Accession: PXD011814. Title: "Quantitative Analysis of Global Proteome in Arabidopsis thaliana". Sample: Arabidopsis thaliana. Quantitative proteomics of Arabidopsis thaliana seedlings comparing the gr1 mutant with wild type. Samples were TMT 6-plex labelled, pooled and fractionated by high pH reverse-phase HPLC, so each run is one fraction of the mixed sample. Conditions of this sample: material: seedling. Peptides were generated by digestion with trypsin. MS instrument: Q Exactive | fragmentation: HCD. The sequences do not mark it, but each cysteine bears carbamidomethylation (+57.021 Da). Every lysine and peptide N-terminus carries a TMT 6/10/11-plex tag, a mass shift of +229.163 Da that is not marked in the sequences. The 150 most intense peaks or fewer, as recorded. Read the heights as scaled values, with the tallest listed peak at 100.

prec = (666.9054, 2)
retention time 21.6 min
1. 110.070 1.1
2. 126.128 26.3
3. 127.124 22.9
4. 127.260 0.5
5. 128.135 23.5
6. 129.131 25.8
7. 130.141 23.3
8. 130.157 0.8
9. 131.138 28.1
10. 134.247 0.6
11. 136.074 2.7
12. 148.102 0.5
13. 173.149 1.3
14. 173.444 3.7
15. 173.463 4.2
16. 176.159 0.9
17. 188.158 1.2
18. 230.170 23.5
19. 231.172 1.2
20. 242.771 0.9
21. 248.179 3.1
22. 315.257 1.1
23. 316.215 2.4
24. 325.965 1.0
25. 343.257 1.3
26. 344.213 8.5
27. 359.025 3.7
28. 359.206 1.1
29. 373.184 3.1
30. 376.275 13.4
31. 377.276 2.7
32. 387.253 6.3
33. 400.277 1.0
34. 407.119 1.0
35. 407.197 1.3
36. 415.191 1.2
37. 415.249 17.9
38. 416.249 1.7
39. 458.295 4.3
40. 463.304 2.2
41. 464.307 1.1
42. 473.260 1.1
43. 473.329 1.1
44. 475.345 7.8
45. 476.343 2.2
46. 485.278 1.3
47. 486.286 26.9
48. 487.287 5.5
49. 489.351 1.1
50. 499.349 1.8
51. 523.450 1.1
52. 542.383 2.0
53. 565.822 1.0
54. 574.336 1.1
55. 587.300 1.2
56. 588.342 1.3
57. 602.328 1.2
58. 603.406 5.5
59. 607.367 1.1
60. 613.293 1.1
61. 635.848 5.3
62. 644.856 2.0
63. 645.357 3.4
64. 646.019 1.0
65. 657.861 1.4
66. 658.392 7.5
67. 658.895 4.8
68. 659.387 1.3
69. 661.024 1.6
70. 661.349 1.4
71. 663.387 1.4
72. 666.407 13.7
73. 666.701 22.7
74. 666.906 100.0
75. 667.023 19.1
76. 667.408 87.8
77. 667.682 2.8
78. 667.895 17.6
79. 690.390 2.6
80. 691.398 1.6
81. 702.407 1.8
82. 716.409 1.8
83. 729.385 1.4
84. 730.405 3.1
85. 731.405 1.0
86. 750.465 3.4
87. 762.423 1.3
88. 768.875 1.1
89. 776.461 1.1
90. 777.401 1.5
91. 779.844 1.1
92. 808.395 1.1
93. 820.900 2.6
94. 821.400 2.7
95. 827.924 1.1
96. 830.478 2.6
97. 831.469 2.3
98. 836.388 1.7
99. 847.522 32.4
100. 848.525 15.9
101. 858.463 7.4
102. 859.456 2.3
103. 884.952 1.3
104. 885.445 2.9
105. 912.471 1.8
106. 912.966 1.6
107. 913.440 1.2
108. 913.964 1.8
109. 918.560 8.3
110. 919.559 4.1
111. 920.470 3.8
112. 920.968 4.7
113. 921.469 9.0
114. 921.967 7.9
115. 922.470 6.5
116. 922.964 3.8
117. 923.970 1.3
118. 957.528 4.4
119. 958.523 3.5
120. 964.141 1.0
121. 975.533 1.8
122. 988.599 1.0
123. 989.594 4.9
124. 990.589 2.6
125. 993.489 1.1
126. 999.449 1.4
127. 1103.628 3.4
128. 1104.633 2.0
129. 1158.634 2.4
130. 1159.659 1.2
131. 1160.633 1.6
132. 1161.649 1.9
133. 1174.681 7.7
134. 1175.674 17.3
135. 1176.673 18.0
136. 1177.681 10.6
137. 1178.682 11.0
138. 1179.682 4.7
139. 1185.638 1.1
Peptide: NAAPFQVK
Est. probability: 0.99
Also possible: none
Precursor error: -0.4 ppm
Matched intensity: 64%
Backbone bonds with an ion: 7 of 7
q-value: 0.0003
Neutral mass: 1331.796 Da
Order not shown by the fragments: none
Explained peaks: 126.128 reporter ion | 127.124 reporter ion | 128.135 reporter ion | 129.131 reporter ion | 130.141 reporter ion | 131.138 reporter ion | 230.170 whole tag | 231.172 whole tag iso1 | 316.215 a1 | 344.213 b1 | 373.184 internal PFQ | 376.275 y1 | 377.276 y1 iso1 | 387.253 a2 | 415.249 b2 | 416.249 b2 iso1 | 458.295 a3 | 475.345 y2 | 486.286 b3 | 487.287 b3 iso1 | 603.406 y3 | 658.392 p-NH3++ | 658.895 p-NH3++ iso1 | 666.906 p++ | 667.408 p++ iso1 | 702.407 a5 | 730.405 b5 | 731.405 b5 iso1 | 750.465 y4 | 847.522 y5 | 848.525 y5 iso1 | 858.463 b6 | 918.560 y6 | 919.559 y6 iso1 | 957.528 b7 | 958.523 b7 iso1 | 989.594 y7 | 990.589 y7 iso1